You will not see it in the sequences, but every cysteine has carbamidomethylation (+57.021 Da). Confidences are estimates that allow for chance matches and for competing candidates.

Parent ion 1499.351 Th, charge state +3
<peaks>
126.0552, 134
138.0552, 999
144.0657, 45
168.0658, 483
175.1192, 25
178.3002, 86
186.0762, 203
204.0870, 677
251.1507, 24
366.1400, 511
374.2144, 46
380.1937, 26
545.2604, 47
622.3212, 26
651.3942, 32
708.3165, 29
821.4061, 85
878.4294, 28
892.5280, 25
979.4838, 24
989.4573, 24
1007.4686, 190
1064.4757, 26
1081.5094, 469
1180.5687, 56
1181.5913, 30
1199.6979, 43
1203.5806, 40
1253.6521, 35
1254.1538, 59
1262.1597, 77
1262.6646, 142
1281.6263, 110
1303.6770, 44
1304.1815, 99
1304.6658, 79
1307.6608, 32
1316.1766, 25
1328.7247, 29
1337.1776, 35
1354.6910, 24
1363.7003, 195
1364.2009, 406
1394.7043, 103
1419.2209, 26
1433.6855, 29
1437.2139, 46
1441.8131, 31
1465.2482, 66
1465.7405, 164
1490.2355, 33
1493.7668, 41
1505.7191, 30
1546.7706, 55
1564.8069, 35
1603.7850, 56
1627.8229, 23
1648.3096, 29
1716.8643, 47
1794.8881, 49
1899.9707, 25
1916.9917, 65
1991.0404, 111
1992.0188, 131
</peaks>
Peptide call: LHELEN[+1971.7189]CSVIEGHLQILLMFK picked at isotope +1
Probability correct: 90%
Other candidates: n/a
Modifications: an N-glycan of composition HexNAc5Hex5Fuc1 on N6; Theoretical neutral mass: 4494.0214 Da; Matched intensity: 60%; Bonds covered: 8 of 20; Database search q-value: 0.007; Measured neutral mass: 4495.031 Da (M+1 peak); Order taken from the database: L1-H2, L4-E5, N6-V9, G12-L14, Q15-I16, L17-K21
Fragment annotation:
138.0552	HexNAc fragment oxonium
144.0657	HexNAc fragment oxonium
168.0658	HexNAc-2H2O oxonium
186.0762	HexNAc-H2O oxonium
204.0870	HexNAc oxonium
251.1507	b2
366.1400	HexHexNAc oxonium
380.1937	b3
622.3212	b5
651.3942	y5
892.5280	y7
1064.4757	b9-H2O
1199.6979	y10
1262.1597	Y0++
1262.6646	Y0++ M+1
1328.7247	y11
1363.7003	Y1++
1364.2009	Y1++ M+1
1441.8131	y12
1465.2482	Y2++
1465.7405	Y2++ M+1

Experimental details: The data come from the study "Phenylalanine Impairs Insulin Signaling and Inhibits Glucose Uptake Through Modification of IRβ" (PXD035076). Sample origin: Homo sapiens. Sample conditions: strain: HepG2; material: cells; genotype: ectopic expression of FLAG-tagged insulin receptor; extract: anti-FLAG immunoprecipitation of insulin receptor, on-bead trypsin digest. Digestion was done with trypsin. The mass spectrometer used was Orbitrap Fusion Lumos, with HCD as the fragmentation method.